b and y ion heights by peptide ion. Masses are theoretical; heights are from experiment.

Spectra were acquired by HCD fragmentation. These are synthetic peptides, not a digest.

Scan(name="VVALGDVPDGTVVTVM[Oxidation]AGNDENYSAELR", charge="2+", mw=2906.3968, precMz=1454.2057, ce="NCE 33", msms=[(175.119, 27, "y1"), (199.144, 59, "b2"), (270.181, 100, "b3"), (288.203, 41, "y2"), (383.265, 20, "b4"), (417.246, 21, "y3"), (488.283, 16, "y4"), (555.314, 90, "b6"), (575.315, 44, "y5"), (654.382, 31, "b7"), (738.378, 12, "y6"), (852.421, 22, "y7"), (981.464, 44, "y8"), (1096.491, 13, "y9"), (1123.599, 11, "b12"), (1127.518, 12, "y21 2+"), (1210.533, 15, "y10"), (1267.555, 48, "y11"), (1338.592, 53, "y12"), (1485.627, 48, "y13"), (1584.696, 11, "y14"), (1685.744, 29, "y15"), (1784.812, 23, "y16")])

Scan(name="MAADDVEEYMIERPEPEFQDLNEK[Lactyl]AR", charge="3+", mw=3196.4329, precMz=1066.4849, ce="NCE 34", msms=[(175.119, 51, "y1"), (203.085, 97, "b2"), (246.156, 7, "y2"), (274.122, 44, "b3"), (389.149, 16, "b4"), (446.272, 23, "y3"), (504.176, 26, "b5"), (603.244, 9, "b6"), (689.358, 20, "y5"), (802.442, 74, "y6"), (900.947, 29, "y14 2+"), (917.469, 20, "y7"), (965.469, 35, "y15 2+"), (1022.011, 24, "y16 2+"), (1045.527, 25, "y8"), (1087.531, 60, "y17 2+"), (1169.063, 75, "y18 2+"), (1192.596, 23, "y9"), (1233.584, 58, "y19 2+"), (1298.105, 100, "y20 2+"), (1347.639, 37, "y21 2+"), (1405.153, 35, "y22 2+"), (1418.691, 45, "y11"), (1462.666, 24, "y23 2+"), (1498.185, 19, "y24 2+"), (1553.661, 8, "b13"), (1644.786, 30, "y13")])

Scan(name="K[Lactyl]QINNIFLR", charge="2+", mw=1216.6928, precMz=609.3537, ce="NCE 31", msms=[(175.119, 69, "y1"), (288.203, 23, "y2"), (329.182, 90, "b2"), (335.680, 1, "b5 2+"), (435.271, 42, "y3"), (442.266, 18, "b3"), (465.756, 3, "b7 2+"), (509.296, 4, "y8 2+"), (548.355, 13, "y4"), (662.398, 22, "y5"), (670.352, 14, "b5"), (776.441, 63, "y6"), (889.525, 100, "y7"), (930.504, 2, "b7"), (1017.584, 26, "y8")])

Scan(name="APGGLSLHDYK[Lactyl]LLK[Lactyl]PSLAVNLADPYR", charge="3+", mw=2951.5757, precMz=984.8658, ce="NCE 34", msms=[(169.097, 2, "b2"), (175.119, 8, "y1"), (226.119, 1, "b3"), (283.140, 1, "b4"), (338.182, 1, "y2"), (367.203, 2, "b8 2+"), (396.224, 2, "b5"), (424.717, 1, "y7 2+"), (435.235, 81, "y3"), (483.256, 1, "b6"), (506.248, 1, "b10 2+"), (550.262, 5, "y4"), (596.340, 1, "b7"), (606.306, 16, "b11 2+"), (621.299, 6, "y5"), (658.354, 3, "y12 2+"), (662.848, 6, "b12 2+"), (719.390, 1, "b13 2+"), (733.399, 5, "b8"), (734.383, 4, "y6"), (758.412, 2, "y13 2+"), (819.448, 1, "b14 2+"), (848.426, 19, "y7"), (947.495, 15, "y8"), (1011.489, 10, "b10"), (1018.532, 20, "y9"), (1131.616, 6, "y10"), (1211.605, 16, "b11"), (1218.648, 9, "y11"), (1315.700, 100, "y12"), (1324.690, 17, "b12"), (1437.774, 22, "b13"), (1515.817, 8, "y13"), (1628.901, 2, "y14"), (1637.890, 8, "b14")])

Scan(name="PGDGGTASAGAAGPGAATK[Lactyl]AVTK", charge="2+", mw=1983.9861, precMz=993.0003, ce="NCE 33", msms=[(147.113, 38, "y1"), (155.081, 16, "b2"), (248.160, 76, "y2"), (270.108, 49, "b3"), (327.130, 25, "b4"), (347.229, 43, "y3"), (384.151, 23, "b5"), (418.266, 51, "y4"), (485.199, 18, "b6"), (556.236, 33, "b7"), (618.382, 41, "y5"), (643.268, 27, "b8"), (714.305, 27, "b9"), (719.430, 40, "y6"), (771.327, 11, "b10"), (790.467, 30, "y7"), (842.364, 36, "b11"), (913.401, 43, "b12"), (918.525, 11, "y9"), (970.422, 26, "b13"), (1015.578, 66, "y10"), (1072.600, 100, "y11"), (1124.497, 11, "b15"), (1143.637, 82, "y12"), (1214.674, 32, "y13"), (1266.571, 30, "b17"), (1271.695, 91, "y14"), (1342.733, 53, "y15"), (1367.619, 27, "b18"), (1429.765, 48, "y16"), (1500.802, 23, "y17")])